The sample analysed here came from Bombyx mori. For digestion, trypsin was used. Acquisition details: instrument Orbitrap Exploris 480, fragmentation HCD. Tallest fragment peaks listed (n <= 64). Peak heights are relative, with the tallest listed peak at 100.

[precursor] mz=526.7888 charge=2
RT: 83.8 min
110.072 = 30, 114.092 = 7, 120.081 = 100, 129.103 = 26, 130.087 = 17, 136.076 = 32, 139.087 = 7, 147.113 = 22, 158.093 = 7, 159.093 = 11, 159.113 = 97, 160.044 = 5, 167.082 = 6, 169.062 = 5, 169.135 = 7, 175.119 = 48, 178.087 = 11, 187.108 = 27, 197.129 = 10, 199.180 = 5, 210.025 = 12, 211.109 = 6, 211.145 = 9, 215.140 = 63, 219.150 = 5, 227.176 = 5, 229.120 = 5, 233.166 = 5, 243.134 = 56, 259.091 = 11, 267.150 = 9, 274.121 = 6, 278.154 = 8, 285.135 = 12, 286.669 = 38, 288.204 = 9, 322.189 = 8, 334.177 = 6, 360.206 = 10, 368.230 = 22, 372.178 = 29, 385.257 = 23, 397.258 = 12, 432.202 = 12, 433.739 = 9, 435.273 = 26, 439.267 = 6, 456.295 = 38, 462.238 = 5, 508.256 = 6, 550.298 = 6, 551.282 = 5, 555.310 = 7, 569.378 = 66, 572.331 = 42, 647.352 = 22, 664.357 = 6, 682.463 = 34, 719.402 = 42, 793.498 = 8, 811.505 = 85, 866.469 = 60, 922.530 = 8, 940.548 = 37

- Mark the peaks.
  120.081 = immonium F | 159.113 = a2 | 866.469 = y6 | 175.119 = y1 | 719.402 = y5 | 572.331 = y4 | 286.669 = y4^2 | 110.072 = immonium H | 187.108 = b2 | 435.273 = y3 | 432.202 = internal FFH | 285.135 = internal FH | 360.206 = y5^2 | 433.739 = y6^2 | 288.204 = y2 | 278.154 = y4-NH3^2 | 158.093 = y1-NH3 | 555.310 = y4-NH3 | 334.177 = b3

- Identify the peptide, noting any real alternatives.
  SVFFHFIR
Certainty: confident, 99%
Another precursor seems to contribute: IEEILAPLR (2+, m/z 527.32): 243.134 = b2 | 372.178 = b3 | 385.257 = y3 | 456.295 = y4 | 569.378 = y5 | 682.463 = y6 | 811.505 = y7 | 940.548 = y8